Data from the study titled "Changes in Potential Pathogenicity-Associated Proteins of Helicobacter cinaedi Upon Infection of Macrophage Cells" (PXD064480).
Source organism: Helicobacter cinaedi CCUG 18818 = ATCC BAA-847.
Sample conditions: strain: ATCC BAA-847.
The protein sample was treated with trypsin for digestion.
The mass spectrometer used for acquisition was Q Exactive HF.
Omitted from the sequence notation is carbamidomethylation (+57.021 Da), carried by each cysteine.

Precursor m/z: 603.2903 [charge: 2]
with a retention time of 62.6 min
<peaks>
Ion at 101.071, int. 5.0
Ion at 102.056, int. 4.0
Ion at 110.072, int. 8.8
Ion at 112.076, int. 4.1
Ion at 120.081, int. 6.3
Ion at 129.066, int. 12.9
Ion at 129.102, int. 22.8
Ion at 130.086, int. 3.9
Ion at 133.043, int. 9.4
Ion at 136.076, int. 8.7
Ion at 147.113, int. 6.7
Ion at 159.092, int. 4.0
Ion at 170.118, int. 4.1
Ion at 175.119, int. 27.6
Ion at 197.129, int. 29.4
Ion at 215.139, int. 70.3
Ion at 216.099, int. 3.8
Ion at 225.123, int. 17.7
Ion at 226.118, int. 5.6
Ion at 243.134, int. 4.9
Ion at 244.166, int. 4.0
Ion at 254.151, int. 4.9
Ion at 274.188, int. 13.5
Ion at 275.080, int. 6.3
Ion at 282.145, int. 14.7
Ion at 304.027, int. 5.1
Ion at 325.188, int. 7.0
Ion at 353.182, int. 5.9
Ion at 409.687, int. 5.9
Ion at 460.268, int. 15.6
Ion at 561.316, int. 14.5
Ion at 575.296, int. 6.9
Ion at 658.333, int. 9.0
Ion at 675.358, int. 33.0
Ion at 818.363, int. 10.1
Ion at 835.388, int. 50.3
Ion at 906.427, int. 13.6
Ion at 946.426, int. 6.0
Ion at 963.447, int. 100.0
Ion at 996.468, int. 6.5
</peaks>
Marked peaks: 963.447 y8 | 215.139 a2 | 835.388 y6 | 675.358 y5 | 175.119 y1 | 225.123 b2-H2O | 460.268 y3 | 282.145 b3-H2O | 561.316 y4 | 906.427 y7 | 274.188 y2 | 129.066 internal-GA | 818.363 y6-NH3 | 133.043 C(cam) immonium | 658.333 y5-NH3 | 275.080 internal-CN | 946.426 y8-NH3 | 353.182 b4-H2O | 409.687 y6-NH3 2+ | 101.071 internal-GA-CO | 243.134 b2 | 102.056 a1 | 159.092 W immonium | 216.099 internal-NT
Rank 1: EIGACNTWVR
Confidence in the match: firm, 99%
Runners-up: none close
Mods: only the fixed ones
Elemental formula: C51H80N16O16S
Matched intensity: 77%
Cleavages seen: 8 of 9
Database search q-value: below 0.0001
Precursor neutral mass: 1204.566 Da
Stretches of unproven order: E1-I2